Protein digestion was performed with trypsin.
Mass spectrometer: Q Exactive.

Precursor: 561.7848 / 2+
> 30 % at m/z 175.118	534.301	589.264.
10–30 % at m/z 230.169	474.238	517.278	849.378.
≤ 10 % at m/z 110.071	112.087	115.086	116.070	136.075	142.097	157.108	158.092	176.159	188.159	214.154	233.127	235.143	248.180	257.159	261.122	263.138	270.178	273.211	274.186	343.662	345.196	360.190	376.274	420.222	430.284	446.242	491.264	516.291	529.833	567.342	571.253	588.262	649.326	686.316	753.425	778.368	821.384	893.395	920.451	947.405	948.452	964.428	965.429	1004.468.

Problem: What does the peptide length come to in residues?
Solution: 7 amino acid residues.

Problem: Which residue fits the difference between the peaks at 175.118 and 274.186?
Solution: A difference of 99.068 is observed; it matches valine (V), residue mass 99.068.

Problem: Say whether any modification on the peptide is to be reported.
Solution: Yes. On the peptide: a TMT 6/10/11-plex tag on the N-terminus.

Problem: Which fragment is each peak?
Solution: 112.087 (imm R-NH3); 136.075 (imm Y); 157.108 (y(1)-H2O); 158.092 (y(1)-NH3); 175.118 (y(1)); 230.169 (tag ion); 233.127 (internal-PY-CO); 235.143 (internal-YV-CO); 257.159 (y(2)-NH3); 261.122 (internal-PY); 263.138 (internal-YV); 274.186 (y(2)); 345.196 (b(1)); 360.190 (internal-PYV); 420.222 (y(3)-NH3); 446.242 (a(2)); 474.238 (b(2)); 516.291 (y(4)-H2O); 517.278 (y(4)-NH3); 534.301 (y(4)); 571.253 (b(3)-H2O); 589.264 (b(3)); 649.326 (y(5)); 686.316 (b(4)); 778.368 (y(6)); 821.384 (a(5)); 849.378 (b(5)); 920.451 (a(6)); 948.452 (b(6))

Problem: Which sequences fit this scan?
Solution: (tmt)-DEDPYVR, 0.99

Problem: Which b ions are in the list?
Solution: b1, b2, b3, b4, b5 and b6.

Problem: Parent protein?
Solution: AP complex subunit beta (NEMVEDRAFT_v1g190491, A7SJK8), residues 132 to 138.

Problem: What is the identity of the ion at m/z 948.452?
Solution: m/z 948.452 represents b(6), namely the first 6 residues (DEDPYV), charge 1+.